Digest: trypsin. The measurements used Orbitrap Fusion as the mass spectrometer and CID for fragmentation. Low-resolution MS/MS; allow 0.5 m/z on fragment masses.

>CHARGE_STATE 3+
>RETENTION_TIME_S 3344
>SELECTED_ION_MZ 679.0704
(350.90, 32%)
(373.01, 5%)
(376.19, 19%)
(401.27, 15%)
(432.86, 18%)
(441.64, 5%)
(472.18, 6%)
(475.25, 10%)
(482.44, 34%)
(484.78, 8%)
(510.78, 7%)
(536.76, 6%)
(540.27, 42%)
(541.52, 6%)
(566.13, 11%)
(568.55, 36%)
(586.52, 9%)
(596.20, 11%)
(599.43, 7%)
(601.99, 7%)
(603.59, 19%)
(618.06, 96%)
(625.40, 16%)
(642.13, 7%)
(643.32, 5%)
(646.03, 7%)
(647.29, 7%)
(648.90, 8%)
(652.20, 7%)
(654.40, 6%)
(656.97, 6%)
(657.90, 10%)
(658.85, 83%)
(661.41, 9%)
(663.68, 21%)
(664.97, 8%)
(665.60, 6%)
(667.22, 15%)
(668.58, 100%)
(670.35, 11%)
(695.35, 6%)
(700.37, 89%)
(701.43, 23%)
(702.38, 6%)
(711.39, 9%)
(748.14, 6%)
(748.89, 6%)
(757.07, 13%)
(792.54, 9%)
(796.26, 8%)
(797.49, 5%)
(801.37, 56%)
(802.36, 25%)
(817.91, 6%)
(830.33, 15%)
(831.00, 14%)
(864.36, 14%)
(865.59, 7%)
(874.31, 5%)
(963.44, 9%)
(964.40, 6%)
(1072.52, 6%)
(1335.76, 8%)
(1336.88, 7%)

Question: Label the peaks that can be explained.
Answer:
ion	m/z
y4^2	350.90
y1	376.19
y5^2	401.27
b7^2	432.86
y2	475.25
b8^2	482.44
b9^2	510.78
y8^2	536.76
b4	540.27
b10^2	568.55
y9^2	586.52
b11^2	618.06
b12^2	668.58
y4	700.37
y4 isotope	701.43
y12^2	748.89
y5	801.37
y5 isotope	802.36
b15^2	830.33
b7	864.36
b8	963.44
b8 isotope	964.40
y8	1072.52
b12	1335.76
b12 isotope	1336.88

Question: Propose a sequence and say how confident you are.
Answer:
1. (+229.16)-AAPAPGK(+42.01)VGDVTPQVK(+229.16), near certain

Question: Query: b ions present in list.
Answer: b4, b7, b8, b9, b10, b11, b12 and b15.